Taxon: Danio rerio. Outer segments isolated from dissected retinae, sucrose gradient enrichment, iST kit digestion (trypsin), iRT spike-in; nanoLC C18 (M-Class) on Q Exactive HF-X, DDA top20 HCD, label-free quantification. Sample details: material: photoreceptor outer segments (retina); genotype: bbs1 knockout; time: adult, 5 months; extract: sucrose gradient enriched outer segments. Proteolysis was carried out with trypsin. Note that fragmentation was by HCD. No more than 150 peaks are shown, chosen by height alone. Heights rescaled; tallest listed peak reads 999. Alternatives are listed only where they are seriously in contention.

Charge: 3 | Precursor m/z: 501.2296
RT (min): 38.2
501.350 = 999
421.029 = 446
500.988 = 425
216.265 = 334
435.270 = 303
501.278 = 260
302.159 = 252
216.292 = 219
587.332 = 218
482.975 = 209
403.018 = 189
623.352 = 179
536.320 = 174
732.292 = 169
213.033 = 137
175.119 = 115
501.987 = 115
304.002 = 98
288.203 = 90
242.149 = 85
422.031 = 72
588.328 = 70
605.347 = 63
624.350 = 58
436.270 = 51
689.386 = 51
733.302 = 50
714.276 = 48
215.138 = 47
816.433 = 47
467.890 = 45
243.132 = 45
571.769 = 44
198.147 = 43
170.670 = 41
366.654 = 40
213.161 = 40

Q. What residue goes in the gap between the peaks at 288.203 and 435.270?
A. Here the gap is 147.067, a match for phenylalanine (F) with its residue mass of 147.068.

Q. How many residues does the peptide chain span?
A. 13 residues.

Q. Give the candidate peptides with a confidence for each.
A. TGTHGYDM(+15.99)STFIR (very high)

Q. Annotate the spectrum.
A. 175.119 -> y1; 288.203 -> y2; 435.270 -> y3; 536.320 -> y4; 623.352 -> y5; 732.292 -> b7; 366.654 -> b7^2; 605.347 -> y5-H2O; 436.270 -> y3 isotope; 624.350 -> y5 isotope; 733.302 -> b7 isotope

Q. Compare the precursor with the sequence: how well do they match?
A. The m/z calculates to 501.2295, so the error is +0.2 ppm.

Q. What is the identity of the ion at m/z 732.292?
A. It is b7 at m/z 732.292: the first 7 residues (TGTHGYD), charge 1+.

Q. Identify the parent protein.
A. Clathrin coat assembly protein AP180 (snap91b, A0A286Y9N9), residues 113 to 125 (other genes whose proteins hold it: 1).

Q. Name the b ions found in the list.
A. b7.